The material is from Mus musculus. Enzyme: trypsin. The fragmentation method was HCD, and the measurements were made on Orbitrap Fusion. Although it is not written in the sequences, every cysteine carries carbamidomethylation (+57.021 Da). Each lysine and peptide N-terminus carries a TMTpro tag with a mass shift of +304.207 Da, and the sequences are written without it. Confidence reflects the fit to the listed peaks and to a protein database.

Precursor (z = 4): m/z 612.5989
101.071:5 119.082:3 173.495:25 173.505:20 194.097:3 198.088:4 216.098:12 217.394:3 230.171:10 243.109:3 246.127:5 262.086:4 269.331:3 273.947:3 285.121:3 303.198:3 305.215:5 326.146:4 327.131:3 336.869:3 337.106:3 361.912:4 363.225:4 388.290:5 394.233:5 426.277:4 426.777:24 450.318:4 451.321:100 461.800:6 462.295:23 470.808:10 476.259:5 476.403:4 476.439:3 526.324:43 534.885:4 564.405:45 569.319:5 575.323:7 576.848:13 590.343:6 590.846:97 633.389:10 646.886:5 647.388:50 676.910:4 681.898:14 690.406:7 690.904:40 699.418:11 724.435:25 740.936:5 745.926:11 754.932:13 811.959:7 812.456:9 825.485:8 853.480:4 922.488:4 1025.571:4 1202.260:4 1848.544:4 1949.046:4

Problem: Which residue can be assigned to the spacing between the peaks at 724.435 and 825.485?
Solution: The difference is 101.050, which corresponds to threonine (T), residue mass 101.048.

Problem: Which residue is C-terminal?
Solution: Lysine, written K.

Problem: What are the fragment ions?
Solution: 451.321 = y1+ | 564.405 = y2+ | 724.435 = y3+ | 825.485 = y4+ | 426.777 = b2++ | 462.295 = b3++ | 526.324 = b4++ | 590.846 = b5++ | 647.388 = b6++ | 690.904 = b7++ | 754.932 = b8++ | 811.959 = b9++ | 681.898 = b7-H2O++ | 745.926 = b8-H2O++ | 853.480 = b10-H2O++ | 198.088 = int SQ-H2O | 216.098 = int SQ | 243.109 = int QN | 262.086 = int TC | 101.071 = imm. Q | 305.215 = intact tag | 812.456 = b9++ 13C

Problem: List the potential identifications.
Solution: KDAQELSQNTCIK
Reliability: 99%

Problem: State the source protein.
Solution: Nucleolar RNA helicase 2 (Ddx21, Q9JIK5), residues 521 to 533.

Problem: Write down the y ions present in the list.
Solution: y1, y2, y3 and y4.

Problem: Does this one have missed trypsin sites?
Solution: 1, namely after K1.

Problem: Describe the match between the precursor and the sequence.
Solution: With a calculated m/z of 612.5991, the error comes to -0.3 ppm.